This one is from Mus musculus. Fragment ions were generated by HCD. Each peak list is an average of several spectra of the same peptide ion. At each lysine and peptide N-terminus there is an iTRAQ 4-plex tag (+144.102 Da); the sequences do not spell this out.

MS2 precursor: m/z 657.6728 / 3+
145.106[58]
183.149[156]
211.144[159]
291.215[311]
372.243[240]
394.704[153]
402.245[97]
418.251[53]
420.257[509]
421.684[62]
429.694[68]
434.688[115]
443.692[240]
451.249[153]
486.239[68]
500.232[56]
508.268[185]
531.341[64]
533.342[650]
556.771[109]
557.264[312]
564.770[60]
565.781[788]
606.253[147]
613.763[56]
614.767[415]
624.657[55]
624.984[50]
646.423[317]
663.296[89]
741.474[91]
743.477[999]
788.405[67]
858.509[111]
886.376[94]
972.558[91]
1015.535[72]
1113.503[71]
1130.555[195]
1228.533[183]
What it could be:
1) SRS[Phospho]TTELNDPLIEK (35%)
2) S[Phospho]RSTTELNDPLIEK (25%)
3) SRST[Phospho]TELNDPLIEK (20%)
4) SRSTT[Phospho]ELNDPLIEK (15%)
The fragments leave the site open.
Fragment assignments for the leading candidate: 291.215: y1; 420.257: y2; 533.342: y3; 646.423: y4; 743.477: y5; 372.243: y5++; 858.509: y6; 886.376: b6; 443.692: b6++; 500.232: b7++; 1113.503: b8; 1228.533: b9; 614.767: b9++; 663.296: b10++; 402.245: y2-H2O; 788.405: b6-H3PO4; 394.704: b6-H3PO4++; 434.688: b6-H2O++; 451.249: b7-H3PO4++; 1015.535: b8-H3PO4; 508.268: b8-H3PO4++; 1130.555: b9-H3PO4; 565.781: b9-H3PO4++; 606.253: b9-NH3++; 183.149: int. PL-CO; 211.144: int. PL; 145.106: cleaved tag